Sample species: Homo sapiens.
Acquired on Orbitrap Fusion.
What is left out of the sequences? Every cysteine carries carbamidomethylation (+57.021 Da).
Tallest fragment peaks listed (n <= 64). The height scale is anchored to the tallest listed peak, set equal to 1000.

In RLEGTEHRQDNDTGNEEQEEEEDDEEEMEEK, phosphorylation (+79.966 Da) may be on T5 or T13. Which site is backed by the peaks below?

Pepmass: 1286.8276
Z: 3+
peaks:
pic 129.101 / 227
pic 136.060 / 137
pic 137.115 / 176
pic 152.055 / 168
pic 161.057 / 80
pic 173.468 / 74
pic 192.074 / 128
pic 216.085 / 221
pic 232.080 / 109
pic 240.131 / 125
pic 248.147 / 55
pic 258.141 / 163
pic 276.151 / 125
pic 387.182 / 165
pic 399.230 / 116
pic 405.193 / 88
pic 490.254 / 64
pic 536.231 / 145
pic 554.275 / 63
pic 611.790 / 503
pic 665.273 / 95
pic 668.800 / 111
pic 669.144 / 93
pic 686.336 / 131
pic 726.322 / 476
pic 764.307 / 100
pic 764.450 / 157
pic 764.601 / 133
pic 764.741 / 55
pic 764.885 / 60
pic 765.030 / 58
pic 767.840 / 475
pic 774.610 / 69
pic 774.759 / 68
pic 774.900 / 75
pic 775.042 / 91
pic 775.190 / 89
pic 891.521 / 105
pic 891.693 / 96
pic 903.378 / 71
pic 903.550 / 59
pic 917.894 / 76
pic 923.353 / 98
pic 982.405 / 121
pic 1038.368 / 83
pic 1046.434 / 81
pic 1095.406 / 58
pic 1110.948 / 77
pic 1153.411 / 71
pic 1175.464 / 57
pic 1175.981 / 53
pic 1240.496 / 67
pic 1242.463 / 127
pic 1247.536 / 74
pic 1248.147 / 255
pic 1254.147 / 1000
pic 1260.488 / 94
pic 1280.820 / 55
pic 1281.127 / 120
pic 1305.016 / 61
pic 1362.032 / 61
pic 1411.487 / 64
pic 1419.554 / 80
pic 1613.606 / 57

Agreement with b10 2+ at 611.790, b6 at 686.336 and b12 2+ at 726.322 is found for T13 but not for T5. Answer: T13 (RLEGTEHRQDNDT(ph)GNEEQEEEEDDEEEMEEK).

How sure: near certain, 99%
Fragment matches: 276.151 -> y2; 405.193 -> y3; 536.231 -> y4; 665.273 -> y5; 923.353 -> y7; 1038.368 -> y8; 1153.411 -> y9; 1411.487 -> y11; 399.230 -> b3; 686.336 -> b6; 490.254 -> b8 2+; 554.275 -> b9 2+; 611.790 -> b10 2+; 668.800 -> b11 2+; 726.322 -> b12 2+; 129.101 -> y1-H2O; 258.141 -> y2-H2O; 387.182 -> y3-H2O; 767.840 -> b13-H3PO4 2+; 917.894 -> b16-H3PO4 2+; 982.405 -> b17-H3PO4 2+; 1046.434 -> b18-H3PO4 2+; 1110.948 -> b19-H3PO4 2+; 1175.464 -> b20-H3PO4 2+; 1362.032 -> b23-H3PO4 2+; 1419.554 -> b24-H3PO4 2+; 1254.147 -> precursor-H3PO4 3+; 1280.820 -> precursor-H2O 3+; 1281.127 -> precursor-NH3 3+; 1175.981 -> b20-H3PO4 2+ 13C